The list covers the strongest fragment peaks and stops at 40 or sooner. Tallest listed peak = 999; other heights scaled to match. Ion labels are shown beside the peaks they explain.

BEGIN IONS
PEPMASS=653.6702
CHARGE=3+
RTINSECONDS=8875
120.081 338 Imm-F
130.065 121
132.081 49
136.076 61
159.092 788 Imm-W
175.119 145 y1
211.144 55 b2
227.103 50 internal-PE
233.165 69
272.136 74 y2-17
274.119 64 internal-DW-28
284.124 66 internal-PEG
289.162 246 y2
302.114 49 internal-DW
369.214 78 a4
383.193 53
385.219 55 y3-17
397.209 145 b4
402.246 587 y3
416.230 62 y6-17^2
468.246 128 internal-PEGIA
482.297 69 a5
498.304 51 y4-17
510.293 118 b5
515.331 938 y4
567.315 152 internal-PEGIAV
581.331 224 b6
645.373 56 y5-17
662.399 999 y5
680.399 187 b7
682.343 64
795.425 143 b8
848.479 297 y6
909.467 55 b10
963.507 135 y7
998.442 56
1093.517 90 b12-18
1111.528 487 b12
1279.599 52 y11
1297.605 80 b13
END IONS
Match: IPEGIAVDGGSDWFLLNR 99%
Mods: none; Formula: C89H135N23O27; Calculated mass: 1957.9898 Da; Intensity explained: 94%; Bonds covered: 14 of 17; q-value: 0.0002; Order taken from the database: I1-P2, E3-G4

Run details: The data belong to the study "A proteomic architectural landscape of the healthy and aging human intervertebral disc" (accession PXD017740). The biological material was derived from Homo sapiens. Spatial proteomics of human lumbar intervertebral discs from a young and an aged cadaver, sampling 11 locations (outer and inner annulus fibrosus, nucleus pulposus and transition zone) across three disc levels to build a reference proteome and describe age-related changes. Proteins were digested with trypsin. Spectra were recorded on Orbitrap Fusion Lumos using HCD fragmentation.